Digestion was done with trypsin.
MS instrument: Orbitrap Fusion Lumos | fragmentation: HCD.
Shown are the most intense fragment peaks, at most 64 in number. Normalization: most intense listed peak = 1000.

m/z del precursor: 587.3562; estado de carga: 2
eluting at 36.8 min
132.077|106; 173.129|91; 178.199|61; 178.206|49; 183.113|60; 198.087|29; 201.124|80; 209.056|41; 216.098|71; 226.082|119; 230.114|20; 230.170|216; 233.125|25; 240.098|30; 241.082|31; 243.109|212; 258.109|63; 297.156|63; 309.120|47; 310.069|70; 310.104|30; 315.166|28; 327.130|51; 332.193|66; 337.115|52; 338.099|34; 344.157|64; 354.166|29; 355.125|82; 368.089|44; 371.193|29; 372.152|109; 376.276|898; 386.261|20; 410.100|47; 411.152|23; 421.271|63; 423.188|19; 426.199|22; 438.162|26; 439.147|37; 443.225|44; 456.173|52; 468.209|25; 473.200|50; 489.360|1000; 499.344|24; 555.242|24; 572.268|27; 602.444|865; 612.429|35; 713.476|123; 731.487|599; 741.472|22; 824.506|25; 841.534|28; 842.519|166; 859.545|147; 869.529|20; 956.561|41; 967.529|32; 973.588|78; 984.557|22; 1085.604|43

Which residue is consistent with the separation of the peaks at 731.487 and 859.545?
The residue matching the gap of 128.058 is glutamine (Q), residue mass 128.059.

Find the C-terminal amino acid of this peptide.
Lysine, written K.

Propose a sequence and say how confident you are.
#1 VTNQELLK[+229.1629], 99%

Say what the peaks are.
a2 at 173.129, b2-H2O at 183.113, internal TN-H2O at 198.087, b2 at 201.124, internal TN at 216.098, internal QE-CO at 230.114, whole tag at 230.170, internal QE-H2O at 240.098, internal NQ at 243.109, internal QE at 258.109, b3-H2O at 297.156, b3 at 315.166, internal TNQ at 344.157, internal QEL at 371.193, internal NQE at 372.152, y1 at 376.276, y5-H2O 2+ at 421.271, b4-NH3 at 426.199, b4 at 443.225, internal TNQE at 473.200, y2 at 489.360, b5-NH3 at 555.242, b5 at 572.268, y3 at 602.444, y4-H2O at 713.476, y4 at 731.487, y5-H2O at 841.534, y5-NH3 at 842.519, y5 at 859.545, y6-NH3 at 956.561, y6 at 973.588

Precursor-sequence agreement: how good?
Theory gives m/z 587.3557; the error is then +0.9 ppm.

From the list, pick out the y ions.
y1, y2, y3, y4, y5 and y6.